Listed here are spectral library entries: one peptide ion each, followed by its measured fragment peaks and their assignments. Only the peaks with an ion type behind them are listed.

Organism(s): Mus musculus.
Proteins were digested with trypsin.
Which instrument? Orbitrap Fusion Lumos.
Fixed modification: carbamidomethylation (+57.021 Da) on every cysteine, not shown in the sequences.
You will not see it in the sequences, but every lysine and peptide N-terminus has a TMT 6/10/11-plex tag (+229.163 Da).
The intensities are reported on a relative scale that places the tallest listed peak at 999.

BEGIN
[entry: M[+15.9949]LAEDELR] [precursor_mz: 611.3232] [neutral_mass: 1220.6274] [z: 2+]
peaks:
157.109/27 = y1-H2O, 158.093/132 = y1-NH3,
175.119/474 = y1, 230.171/394 = cleaved tag,
271.177/96 = y2-NH3, 288.204/503 = y2,
399.236/36 = y3-H2O, 417.246/345 = y3,
426.292/87 = b2-CH4SO, 497.330/85 = b3-CH4SO,
532.274/112 = y4, 579.323/999 = prec-CH4SO++,
626.372/114 = b4-CH4SO, 661.315/32 = y5,
732.354/111 = y6, 741.399/446 = b5-CH4SO,
805.397/35 = b5, 828.409/30 = y7-NH3,
845.435/124 = y7, 870.441/277 = b6-CH4SO,
983.530/28 = b7-CH4SO
END
Posterior probability: 99%

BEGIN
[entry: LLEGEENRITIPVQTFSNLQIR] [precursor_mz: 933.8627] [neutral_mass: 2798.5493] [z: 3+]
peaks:
120.081/198 = imm F, 158.093/116 = y1-NH3,
169.134/143 = internal PV-CO, 175.119/446 = y1,
197.129/150 = internal PV, 230.171/999 = cleaved tag,
242.150/68 = internal LQ, 271.177/78 = y2-NH3,
288.204/60 = y2, 315.260/315 = a1,
325.188/185 = internal PVQ, 343.255/543 = b1,
416.262/74 = y3, 456.339/217 = b2,
529.347/79 = y4, 557.387/62 = a3,
585.382/232 = b3, 585.821/72 = b8++,
642.404/91 = b4, 692.888/121 = b10++,
730.422/82 = y6, 743.451/115 = a5,
749.427/136 = b11++, 749.930/156 = y13-H2O++,
771.445/268 = b5, 797.955/68 = b12++,
798.456/81 = b12++ iso1, 847.490/67 = b13++,
877.489/102 = y7, 900.488/178 = b6,
911.517/72 = b14++, 912.020/141 = b14++ iso1,
978.536/103 = y8, 1014.527/82 = b7,
1106.593/132 = y9, 1153.606/143 = b8-NH3,
1285.701/63 = y11-NH3, 1302.716/501 = y11,
1415.796/66 = y12, 1516.845/92 = y13,
1517.849/108 = y13 iso1
END
Posterior probability: 99%

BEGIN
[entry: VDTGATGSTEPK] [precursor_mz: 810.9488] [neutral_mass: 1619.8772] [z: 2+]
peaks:
230.171/999 = cleaved tag, 301.245/128 = a1,
329.239/109 = b1, 376.277/162 = y1,
444.266/375 = b2, 473.329/677 = y2,
545.314/45 = b3, 584.361/40 = y3-H2O,
602.335/85 = b4, 645.379/58 = a5,
673.372/99 = b5, 703.416/45 = y4,
746.430/43 = a6, 774.418/44 = b6,
801.941/58 = prec-H2O++, 831.441/61 = b7,
847.469/50 = y6, 948.516/43 = y7,
1148.562/76 = b10
END
Posterior probability: 99%

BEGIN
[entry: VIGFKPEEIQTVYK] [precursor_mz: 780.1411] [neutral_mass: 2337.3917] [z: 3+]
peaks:
136.076/37 = imm Y, 227.103/45 = internal PE,
230.171/999 = cleaved tag, 301.245/211 = a1,
329.240/301 = b1, 356.146/71 = internal PEE,
376.277/210 = y1, 414.329/28 = a2,
442.324/116 = b2, 469.230/33 = internal PEEI,
499.345/112 = b3, 502.340/85 = b5++,
539.340/224 = y2, 562.357/34 = internal GFK,
597.288/19 = internal PEEIQ, 615.388/56 = b7++,
615.889/72 = b7++ iso1, 618.418/54 = a4,
638.409/75 = y3, 646.414/81 = b4,
675.440/47 = internal IGFK, 679.909/67 = b8++,
736.455/24 = b9++, 736.953/38 = b9++ iso1,
739.457/98 = y4, 800.480/38 = b10++,
850.492/23 = y5-NH3, 867.515/56 = y5,
980.599/33 = y6, 1003.672/28 = b5,
1004.674/35 = b5 iso1, 1335.737/49 = y9
END
Posterior probability: 99%